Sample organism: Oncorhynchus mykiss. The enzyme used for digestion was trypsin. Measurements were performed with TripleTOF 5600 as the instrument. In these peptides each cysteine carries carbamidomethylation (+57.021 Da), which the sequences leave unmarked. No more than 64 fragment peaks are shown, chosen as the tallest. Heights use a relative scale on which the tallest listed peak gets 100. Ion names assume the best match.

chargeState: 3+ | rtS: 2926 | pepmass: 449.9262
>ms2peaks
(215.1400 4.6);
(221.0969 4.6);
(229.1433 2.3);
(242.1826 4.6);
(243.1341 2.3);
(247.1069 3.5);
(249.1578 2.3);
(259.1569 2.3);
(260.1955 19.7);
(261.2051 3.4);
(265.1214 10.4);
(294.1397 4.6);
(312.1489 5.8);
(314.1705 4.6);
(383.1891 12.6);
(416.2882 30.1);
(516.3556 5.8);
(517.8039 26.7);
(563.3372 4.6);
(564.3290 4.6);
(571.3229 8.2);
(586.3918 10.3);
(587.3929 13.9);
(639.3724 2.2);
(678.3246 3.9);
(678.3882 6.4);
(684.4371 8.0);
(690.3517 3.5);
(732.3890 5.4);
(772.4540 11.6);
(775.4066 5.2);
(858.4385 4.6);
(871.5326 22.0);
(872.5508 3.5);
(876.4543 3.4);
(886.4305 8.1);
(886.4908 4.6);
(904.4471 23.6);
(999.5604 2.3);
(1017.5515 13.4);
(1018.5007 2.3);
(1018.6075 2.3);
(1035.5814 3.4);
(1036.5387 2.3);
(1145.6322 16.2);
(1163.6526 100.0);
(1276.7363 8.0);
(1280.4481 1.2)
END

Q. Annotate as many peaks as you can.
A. 260.20 y2, 772.45 y6, 871.53 y7, 517.80 y8++, 1163.65 y9, 1276.74 y10, 314.17 b3, 1145.63 y9-H2O, 215.14 int(IE-CO), 243.13 int(IE)

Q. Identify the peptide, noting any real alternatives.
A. AIEYVIRNELK
Assignment confidence: firm, 99%

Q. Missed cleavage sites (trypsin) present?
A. Yes, 1: after R7.

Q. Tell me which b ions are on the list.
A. b3.

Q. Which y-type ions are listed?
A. y2, y6, y7, y8, y9 and y10.